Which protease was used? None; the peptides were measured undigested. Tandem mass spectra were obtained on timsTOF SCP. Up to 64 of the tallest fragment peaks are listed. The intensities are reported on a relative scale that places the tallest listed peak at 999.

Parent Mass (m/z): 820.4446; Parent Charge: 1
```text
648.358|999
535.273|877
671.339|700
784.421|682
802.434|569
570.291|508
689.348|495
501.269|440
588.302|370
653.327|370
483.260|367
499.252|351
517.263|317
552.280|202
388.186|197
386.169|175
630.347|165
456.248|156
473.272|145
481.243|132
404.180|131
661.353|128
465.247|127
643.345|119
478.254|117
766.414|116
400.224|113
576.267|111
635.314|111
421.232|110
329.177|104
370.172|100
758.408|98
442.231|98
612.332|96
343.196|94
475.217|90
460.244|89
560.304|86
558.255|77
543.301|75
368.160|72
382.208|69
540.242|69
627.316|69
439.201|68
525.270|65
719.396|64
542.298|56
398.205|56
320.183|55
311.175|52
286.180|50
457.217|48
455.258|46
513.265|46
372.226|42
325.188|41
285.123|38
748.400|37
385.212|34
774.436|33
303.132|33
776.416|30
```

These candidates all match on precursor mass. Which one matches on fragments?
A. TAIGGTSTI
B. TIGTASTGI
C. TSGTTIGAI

Option: A; peptide: TAIGGTSTI.

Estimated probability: 99%
Fragment annotation: 286.180 (b3), 303.132 (internal GGTS), 320.183 (y3), 325.188 (b4-H2O), 343.196 (b4), 372.226 (a5), 382.208 (b5-H2O), 400.224 (b5), 421.232 (y4), 460.244 (y5-H2O), 473.272 (a6), 478.254 (y5), 483.260 (b6-H2O), 501.269 (b6), 517.263 (y6-H2O), 535.273 (y6), 560.304 (a7), 570.291 (b7-H2O), 588.302 (b7), 630.347 (y7-H2O), 648.358 (y7), 661.353 (a8), 671.339 (b8-H2O), 689.348 (b8), 719.396 (y8), 802.434 (parent-H2O)